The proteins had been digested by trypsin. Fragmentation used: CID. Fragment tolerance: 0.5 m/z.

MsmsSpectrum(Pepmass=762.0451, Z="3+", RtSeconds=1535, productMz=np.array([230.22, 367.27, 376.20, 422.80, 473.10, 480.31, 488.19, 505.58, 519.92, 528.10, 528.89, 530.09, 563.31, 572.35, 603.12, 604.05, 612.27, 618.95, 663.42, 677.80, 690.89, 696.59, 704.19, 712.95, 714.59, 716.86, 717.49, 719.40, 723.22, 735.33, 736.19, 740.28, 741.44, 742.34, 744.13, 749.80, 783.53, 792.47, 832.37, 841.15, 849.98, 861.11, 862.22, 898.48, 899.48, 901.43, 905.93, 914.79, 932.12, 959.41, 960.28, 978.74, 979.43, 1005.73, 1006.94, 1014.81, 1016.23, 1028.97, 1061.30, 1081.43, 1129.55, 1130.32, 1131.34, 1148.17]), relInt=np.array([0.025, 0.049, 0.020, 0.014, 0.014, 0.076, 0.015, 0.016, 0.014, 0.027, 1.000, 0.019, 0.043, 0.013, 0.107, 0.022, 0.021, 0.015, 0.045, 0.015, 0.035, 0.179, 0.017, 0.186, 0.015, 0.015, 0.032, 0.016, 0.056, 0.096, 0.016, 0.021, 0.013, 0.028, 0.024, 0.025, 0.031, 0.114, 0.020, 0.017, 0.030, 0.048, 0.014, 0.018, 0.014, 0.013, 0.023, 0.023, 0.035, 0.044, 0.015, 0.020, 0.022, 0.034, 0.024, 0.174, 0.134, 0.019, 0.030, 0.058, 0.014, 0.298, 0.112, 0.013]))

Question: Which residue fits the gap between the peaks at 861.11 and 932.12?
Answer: The gap is 71.01, which matches alanine (A), residue mass 71.04.

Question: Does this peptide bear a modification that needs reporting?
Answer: Yes. Modification list: a TMT 6/10/11-plex tag on the N-terminus, phosphorylation on S8, a TMT 6/10/11-plex tag on K12 and a TMT 6/10/11-plex tag on K13.

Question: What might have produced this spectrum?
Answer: (+229.16)-EEDEEAES(+79.97)PPEK(+229.16)K(+229.16), 99%

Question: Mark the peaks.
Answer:
  528.89 y5^2
  1130.32 b8-H3PO4
  792.47 y10-H3PO4^2
  1131.34 b8-H3PO4+i
  603.12 b3
  480.31 y4^2
  367.27 y2^2
  861.11 b5
  959.41 y4
  563.31 y6-H3PO4^2
  932.12 b6
  849.98 y11-H3PO4^2
  1061.30 b7
  905.93 b12-H3PO4^2
  914.79 y12-H3PO4^2
  604.05 b3+i
  612.27 y6^2
  376.20 y1
  960.28 y4+i
  862.22 b5+i

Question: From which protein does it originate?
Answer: Nuclear ubiquitous casein and cyclin-dependent kinase substrate 1 (Nucks1, Q80XU3), residues 207 to 219.